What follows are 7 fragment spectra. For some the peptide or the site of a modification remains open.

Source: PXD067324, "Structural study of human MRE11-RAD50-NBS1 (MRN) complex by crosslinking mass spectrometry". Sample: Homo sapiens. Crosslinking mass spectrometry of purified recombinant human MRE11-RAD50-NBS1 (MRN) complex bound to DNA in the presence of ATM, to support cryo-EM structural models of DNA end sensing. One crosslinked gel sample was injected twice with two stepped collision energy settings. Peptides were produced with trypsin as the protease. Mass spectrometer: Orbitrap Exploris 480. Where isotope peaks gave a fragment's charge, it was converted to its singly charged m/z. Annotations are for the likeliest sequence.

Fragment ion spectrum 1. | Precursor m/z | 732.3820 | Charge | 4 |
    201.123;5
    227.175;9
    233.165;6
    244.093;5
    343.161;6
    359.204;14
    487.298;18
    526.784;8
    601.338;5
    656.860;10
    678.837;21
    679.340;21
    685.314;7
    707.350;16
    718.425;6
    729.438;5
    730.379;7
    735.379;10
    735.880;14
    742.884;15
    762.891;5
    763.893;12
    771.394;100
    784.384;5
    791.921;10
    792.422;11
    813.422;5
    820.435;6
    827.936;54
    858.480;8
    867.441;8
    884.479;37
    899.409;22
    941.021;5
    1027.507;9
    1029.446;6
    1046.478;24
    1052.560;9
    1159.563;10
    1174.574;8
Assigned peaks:
487.298	y4
729.438	y6 +NK
858.480	y7 +E
1052.560	y8 +H[Carbamidomethyl]
526.784	y8++
656.860	y10++ +LF
742.884	y12++ +GD
771.394	y13++ +G
827.936	y14++ +L
884.479	y15++ +L
941.021	y16++ +I
685.314	b6
784.384	b7 +V
899.409	b8 +D
1046.478	b9 +F
1159.563	b10 +I
1029.446	b9-NH3
227.175	internal-IL
244.093	internal-EN
343.161	internal-NEV
Interpretation: LAQENEVDFILLGGDLFH[Carbamidomethyl]ENKPSRK (prob. 0.70)

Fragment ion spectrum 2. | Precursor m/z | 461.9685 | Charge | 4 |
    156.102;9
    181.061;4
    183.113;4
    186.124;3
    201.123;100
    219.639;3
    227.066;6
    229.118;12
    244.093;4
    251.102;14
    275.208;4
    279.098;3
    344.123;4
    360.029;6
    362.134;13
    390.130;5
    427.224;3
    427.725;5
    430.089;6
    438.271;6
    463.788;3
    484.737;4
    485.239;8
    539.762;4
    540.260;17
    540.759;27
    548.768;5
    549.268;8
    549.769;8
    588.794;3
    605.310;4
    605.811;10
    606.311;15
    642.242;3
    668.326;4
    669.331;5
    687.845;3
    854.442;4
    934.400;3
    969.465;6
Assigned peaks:
275.208	y2 +KK
438.271	y3 +Y
219.639	y3++
668.326	y5 +DD
427.224	y7++ +GK
484.737	y8++ +D
548.768	y9++ +Q
605.310	y10++ +I
229.118	b2 +DI
539.762	y9-H2O++
540.260	y9-NH3++
201.123	a2
186.124	internal-GK
244.093	internal-QD
251.102	internal-N[Deamidated]Y-CO
279.098	internal-N[Deamidated]Y
Interpretation: DIEN[Deamidated]YIQDGKDDYKK (prob. 0.90)
Species: Homo sapiens

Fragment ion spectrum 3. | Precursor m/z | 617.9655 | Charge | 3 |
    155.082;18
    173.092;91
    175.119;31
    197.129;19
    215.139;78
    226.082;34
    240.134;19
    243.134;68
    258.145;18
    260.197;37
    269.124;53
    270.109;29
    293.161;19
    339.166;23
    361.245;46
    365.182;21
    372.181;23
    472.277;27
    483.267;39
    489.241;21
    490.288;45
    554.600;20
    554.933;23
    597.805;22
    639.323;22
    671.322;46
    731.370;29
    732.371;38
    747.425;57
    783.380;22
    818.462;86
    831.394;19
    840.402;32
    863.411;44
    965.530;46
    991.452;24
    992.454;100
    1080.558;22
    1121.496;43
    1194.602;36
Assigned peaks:
260.197	y2 +LK
361.245	y3 +T
490.288	y4 +E
747.425	y6 +EK
818.462	y7 +A
965.530	y8 +F
483.267	y8++
1080.558	y9 +D
1194.602	y10 +N
597.805	y10++
671.322	y11++ +M[Oxidation]
783.380	y13++ +Q[Ammonia-loss]L
840.402	y14++ +N
173.092	b2 +TA
472.277	y4-H2O
639.323	y11-CH4SO++
831.394	y14-H2O++
155.082	b2-H2O
269.124	b3-H2O
270.109	b3-NH3
197.129	internal-TL-H2O
215.139	internal-TL
226.082	internal-NQ[Ammonia-loss]
240.134	internal-EK-H2O
258.145	internal-EK
339.166	internal-NQ[Ammonia-loss]L
Interpretation: TANQ[Ammonia-loss]LM[Oxidation]NDFAEKETLK (prob. 0.60); TAN[Ammonia-loss]QLM[Oxidation]NDFAEKETLK (prob. 0.10)
The doubt is over which residue is modified.

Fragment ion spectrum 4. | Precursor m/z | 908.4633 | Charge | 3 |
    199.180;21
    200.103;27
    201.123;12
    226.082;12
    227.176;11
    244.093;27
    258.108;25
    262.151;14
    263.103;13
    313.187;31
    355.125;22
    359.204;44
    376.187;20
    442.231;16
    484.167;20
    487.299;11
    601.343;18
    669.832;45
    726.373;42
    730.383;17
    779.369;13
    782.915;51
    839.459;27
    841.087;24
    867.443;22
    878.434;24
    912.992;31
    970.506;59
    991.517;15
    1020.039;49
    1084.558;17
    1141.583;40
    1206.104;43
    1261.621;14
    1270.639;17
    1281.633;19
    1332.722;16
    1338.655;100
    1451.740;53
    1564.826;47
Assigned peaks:
262.151	y2 +SR
359.204	y3 +P
487.299	y4 +K
601.343	y5 +N
730.383	y6 +E
867.443	y7 +H
1281.633	y11
1338.655	y12 +G
669.832	y12++
1451.740	y13 +L
726.373	y13++
1564.826	y14 +L
782.915	y14++
839.459	y15++ +I
912.992	y16++ +F
970.506	y17++ +D
1020.039	y18++ +V
1084.558	y19++ +E
1141.583	y20++ +N
1206.104	y21++ +E
313.187	b3 +LAQ
442.231	b4 +E
1261.621	y22-NH3++
199.180	internal-IL-CO
200.103	internal-AQ
226.082	internal-EN-H2O
227.176	internal-IL
244.093	internal-EN
258.108	internal-QE
263.103	internal-DF
376.187	internal-DFI
Interpretation: LAQENEVDFILLGGD[Dehydrated]LFHENKPSR (prob. 0.85)
Species: Homo sapiens

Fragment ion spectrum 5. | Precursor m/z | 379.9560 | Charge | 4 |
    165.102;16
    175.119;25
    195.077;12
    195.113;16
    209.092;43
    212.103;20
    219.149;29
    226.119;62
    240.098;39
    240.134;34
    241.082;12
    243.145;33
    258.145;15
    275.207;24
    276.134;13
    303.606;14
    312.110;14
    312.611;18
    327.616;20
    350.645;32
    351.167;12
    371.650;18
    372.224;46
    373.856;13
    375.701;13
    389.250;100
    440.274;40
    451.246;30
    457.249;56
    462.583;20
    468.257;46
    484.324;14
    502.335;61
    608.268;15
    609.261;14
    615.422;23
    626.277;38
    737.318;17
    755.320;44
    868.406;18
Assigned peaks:
275.207	y2 +KK
389.250	y3 +N
502.335	y4 +I
615.422	y5 +L
457.249	y11+++
276.134	b2 +FQ
372.224	y3-NH3
484.324	y4-H2O
375.701	precursor-NH3++++
Interpretation: FQQ[Ammonia-loss]EKEELINKK (prob. 0.65)

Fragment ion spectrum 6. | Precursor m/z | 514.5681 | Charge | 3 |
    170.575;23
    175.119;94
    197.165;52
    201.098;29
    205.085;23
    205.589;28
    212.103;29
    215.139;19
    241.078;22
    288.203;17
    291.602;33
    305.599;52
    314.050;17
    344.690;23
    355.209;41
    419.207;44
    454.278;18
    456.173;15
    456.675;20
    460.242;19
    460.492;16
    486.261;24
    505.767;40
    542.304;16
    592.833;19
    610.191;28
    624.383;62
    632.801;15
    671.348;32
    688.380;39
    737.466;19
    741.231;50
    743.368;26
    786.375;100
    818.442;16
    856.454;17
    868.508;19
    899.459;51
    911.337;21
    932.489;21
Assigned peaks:
175.119	y1 +R
419.207	y3 +PM[Oxidation]
688.380	y6 +GLV
241.078	b3++ +RRD[Cation:Fe]
610.191	b4 +E
305.599	b4++
741.231	b5 +M
911.337	b7 +LG
456.173	b7++
355.209	y3-CH4SO
454.278	y4-CH4SO
624.383	y6-CH4SO
671.348	y6-NH3
737.466	y7-CH4SO
868.508	y8-CH4SO
Interpretation: RRDEMLGLVPM[Oxidation]R with an iron(III) ion in place of three protons (+52.911 Da); the site is not settled (prob. 0.75); RRDEMLGLVP[Oxidation]MR plus an iron(III) ion in place of three protons (+52.911 Da), site not determined (prob. 0.15)
The doubt is over which residue is modified.
Species: Homo sapiens

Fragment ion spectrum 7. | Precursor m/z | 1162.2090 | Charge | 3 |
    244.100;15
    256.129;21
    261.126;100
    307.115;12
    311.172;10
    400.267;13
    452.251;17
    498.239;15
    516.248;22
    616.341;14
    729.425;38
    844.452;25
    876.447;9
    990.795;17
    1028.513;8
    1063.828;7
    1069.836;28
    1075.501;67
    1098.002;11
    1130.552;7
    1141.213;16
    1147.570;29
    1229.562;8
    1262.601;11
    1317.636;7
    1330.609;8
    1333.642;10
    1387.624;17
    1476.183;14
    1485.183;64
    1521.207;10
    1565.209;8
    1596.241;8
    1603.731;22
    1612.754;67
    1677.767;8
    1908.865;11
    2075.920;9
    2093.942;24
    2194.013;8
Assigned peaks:
400.267	y3 +RPK
616.341	y5 +SE
729.425	y6 +L
844.452	y7 +D
1147.570	y9 +TW[Oxidation]
1262.601	y10 +D
1333.642	y11 +A
1677.767	y14 +SEQ
2093.942	y18
1485.183	y26++
1612.754	y29++ +PSA
1075.501	y29+++
261.126	b2 +LM[Oxidation]
516.248	b5 +PSA
1028.513	b10
1130.552	y9-NH3
2075.920	y18-H2O
1476.183	y26-H2O++
1603.731	y29-H2O++
452.251	b5-CH4SO
498.239	b5-H2O
256.129	internal-PSA
311.172	internal-PVN
Interpretation: LM[Oxidation]PSAPVNTTTYVADTESEQADTW[Oxidation]DLSERPK (prob. 0.40)